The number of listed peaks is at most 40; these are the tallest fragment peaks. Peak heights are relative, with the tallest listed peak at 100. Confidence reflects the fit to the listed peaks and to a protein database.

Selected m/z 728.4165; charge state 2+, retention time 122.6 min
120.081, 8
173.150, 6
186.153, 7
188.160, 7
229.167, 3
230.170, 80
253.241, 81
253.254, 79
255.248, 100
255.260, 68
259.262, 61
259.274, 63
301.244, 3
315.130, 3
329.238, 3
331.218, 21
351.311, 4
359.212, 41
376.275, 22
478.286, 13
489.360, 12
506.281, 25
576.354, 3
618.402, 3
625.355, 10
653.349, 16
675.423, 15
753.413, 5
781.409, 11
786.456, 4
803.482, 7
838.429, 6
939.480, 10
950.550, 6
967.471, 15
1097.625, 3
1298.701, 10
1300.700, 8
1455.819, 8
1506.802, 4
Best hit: (tmt)-EFFQGELK(tmt)
Probability: 99%
Mods: a TMT 6/10/11-plex tag on the N-terminus and a TMT 6/10/11-plex tag on K8; Backbone bonds with an ion: 7 of 7; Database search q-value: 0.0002; From protein: Peptidase M3A/M3B catalytic domain-containing protein (MGAL_10B067215, A0A8B6FN77); Location: 180-187
Matched peaks: 230.170 is tag ion; 359.212 is b1; 506.281 is b2; 376.275 is y1; 331.218 is a1; 653.349 is b3; 675.423 is y4; 967.471 is b6; 478.286 is a2; 489.360 is y2; 781.409 is b4; 625.355 is a3; 939.480 is a6; 120.081 is F immonium; 1455.819 is precursor; 803.482 is y5; 838.429 is b5; 950.550 is y6; 753.413 is a4; 786.456 is y5-17; 618.402 is y3; 315.130 is int(QGE); 1097.625 is y7

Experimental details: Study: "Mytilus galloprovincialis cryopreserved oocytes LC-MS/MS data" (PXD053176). The sample comes from Mytilus galloprovincialis. Sample details: material: oocytes; multiplexed conditions: seawater control, DMSO 1.5 M, ethylene glycol 1.5 M, each cryoprotectant with flash freezing or monitored slow freezing; fraction: 5. Digest: trypsin. The peptides were measured on LTQ Orbitrap Elite.